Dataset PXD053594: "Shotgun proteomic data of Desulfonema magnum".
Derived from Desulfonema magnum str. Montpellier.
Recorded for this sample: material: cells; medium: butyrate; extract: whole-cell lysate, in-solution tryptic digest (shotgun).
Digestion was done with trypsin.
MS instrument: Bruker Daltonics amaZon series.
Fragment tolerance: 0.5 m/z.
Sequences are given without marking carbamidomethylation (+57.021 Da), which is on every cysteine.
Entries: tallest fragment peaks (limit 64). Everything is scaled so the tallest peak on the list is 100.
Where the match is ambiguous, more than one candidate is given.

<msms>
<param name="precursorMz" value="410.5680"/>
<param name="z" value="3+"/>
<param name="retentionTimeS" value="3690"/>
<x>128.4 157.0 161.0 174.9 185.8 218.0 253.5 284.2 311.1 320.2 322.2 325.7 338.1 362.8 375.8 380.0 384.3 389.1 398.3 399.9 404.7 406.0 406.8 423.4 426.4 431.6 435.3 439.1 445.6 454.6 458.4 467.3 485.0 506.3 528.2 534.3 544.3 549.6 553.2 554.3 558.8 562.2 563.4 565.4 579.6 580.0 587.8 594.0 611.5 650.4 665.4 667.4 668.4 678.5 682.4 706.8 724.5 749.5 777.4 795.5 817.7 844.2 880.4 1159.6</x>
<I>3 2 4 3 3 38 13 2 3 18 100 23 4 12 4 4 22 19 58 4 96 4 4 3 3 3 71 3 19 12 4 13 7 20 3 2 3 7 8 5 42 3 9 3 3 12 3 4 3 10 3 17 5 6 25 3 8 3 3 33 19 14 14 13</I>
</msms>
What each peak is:
322.2 → y2
435.3 → y3
218.0 → y3(2+)
506.3 → y4
253.5 → y4(2+)
563.4 → y5
650.4 → y6
325.7 → y6(2+)
558.8 → y10(2+)
338.1 → b3
667.4 → b6
724.5 → b7
362.8 → b7(2+)
795.5 → b8
398.3 → b8(2+)
454.6 → b9(2+)
528.2 → b10(2+)
157.0 → y1-H2O
320.2 → b3-H2O
777.4 → b8-H2O
389.1 → b8-H2O(2+)
445.6 → b9-H2O(2+)
404.7 → prec-H2O(3+)
668.4 → b6 M+1
Call: ISHIESGAIFR, 99%
PTMs: none
Theoretical neutral mass: 1228.6564 Da
Precursor mass error: +20.9 ppm
Backbone bonds with an ion: 8 of 10
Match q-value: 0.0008
Source protein: Adenylate kinase (adk, A0A975BKU8)
Location: 26-36
Species: Desulfonema magnum
Precursor neutral mass: 1228.682 Da
Stretches of unproven order: S2-H3, I4-E5